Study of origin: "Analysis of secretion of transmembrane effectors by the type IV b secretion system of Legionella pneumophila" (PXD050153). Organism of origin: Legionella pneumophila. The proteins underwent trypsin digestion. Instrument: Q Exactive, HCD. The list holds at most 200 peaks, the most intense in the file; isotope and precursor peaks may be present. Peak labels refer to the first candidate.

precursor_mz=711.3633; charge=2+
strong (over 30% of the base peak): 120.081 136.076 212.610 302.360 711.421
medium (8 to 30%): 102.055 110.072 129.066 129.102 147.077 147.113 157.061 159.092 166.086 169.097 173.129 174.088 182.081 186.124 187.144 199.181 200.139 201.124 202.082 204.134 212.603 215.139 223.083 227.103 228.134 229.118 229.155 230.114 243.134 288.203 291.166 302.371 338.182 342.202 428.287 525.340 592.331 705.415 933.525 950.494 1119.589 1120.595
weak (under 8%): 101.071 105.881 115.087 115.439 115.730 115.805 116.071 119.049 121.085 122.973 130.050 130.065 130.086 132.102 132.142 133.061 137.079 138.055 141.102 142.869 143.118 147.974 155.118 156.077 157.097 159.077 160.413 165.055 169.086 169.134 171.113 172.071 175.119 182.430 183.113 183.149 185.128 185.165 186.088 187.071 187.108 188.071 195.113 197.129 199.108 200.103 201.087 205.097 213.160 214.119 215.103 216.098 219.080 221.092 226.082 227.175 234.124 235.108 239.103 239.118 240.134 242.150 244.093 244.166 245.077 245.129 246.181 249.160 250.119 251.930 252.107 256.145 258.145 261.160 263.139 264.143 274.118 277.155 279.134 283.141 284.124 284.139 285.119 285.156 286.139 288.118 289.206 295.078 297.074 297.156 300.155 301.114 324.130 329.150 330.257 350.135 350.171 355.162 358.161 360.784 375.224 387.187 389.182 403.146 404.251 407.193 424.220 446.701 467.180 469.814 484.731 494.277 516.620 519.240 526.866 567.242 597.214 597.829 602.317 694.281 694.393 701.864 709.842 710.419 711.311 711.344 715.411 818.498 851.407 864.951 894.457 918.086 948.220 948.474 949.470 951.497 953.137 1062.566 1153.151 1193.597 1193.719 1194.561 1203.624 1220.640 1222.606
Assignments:
147.113	y1 +K
204.134	y2 +G
291.166	y3 +S
404.251	y4 +L
592.331	y6 +ST
705.415	y7 +L
818.498	y8 +I
933.525	y9 +D
1062.566	y10 +E
1119.589	y11 +G
1220.640	y12 +T
202.082	b2 +NS
129.102	y1-H2O
130.086	y1-NH3
186.124	y2-H2O
187.108	y2-NH3
285.119	b3-H2O
174.088	a2
102.055	imm. E
1120.595	y11 13C
Rank 1: NSTGEDILSTLSGK
Match confidence: 0.99
PTMs: none; Chemical formula: C58H100N16O25; Calculated mass: 1420.7046 Da; Error: +5.3 ppm; Bonds covered: 11 of 13; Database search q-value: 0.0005; Neutral mass: 1420.712 Da; Residues the ladder does not order: N1-S2, S9-T10